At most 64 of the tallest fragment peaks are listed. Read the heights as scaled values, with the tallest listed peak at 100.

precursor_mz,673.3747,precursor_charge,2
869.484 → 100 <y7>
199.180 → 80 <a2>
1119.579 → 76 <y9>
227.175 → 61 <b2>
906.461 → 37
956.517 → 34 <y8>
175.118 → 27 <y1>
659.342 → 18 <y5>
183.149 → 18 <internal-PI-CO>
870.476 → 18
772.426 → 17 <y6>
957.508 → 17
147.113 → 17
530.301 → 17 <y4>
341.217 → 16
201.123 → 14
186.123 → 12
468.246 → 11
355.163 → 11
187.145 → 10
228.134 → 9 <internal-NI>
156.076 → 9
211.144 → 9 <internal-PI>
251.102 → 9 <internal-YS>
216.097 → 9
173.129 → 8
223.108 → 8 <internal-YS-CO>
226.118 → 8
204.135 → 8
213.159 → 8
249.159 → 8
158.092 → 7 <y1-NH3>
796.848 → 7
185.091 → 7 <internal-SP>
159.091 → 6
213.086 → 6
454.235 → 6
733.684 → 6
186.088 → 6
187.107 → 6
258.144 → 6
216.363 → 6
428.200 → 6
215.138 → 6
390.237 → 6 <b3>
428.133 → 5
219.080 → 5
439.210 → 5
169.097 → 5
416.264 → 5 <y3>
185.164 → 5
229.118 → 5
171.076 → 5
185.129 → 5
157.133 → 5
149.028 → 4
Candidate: LLYSPIENIQR
Est. probability: 0.99
Modifications: none; Monoisotopic mass: 1344.7402 Da; Protein's organism: Homo sapiens; Precursor neutral mass: 1344.735 Da; Stretches of unproven order: I9-Q10

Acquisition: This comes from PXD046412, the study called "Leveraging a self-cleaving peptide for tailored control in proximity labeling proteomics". The sample under study is from Homo sapiens. Sample details: material: cells; extract: streptavidin pull-down of biotinylated proteins. Cleavage enzyme: trypsin. The instrument was Q Exactive HF. Charge deconvolution was applied to those fragments whose charge was readable.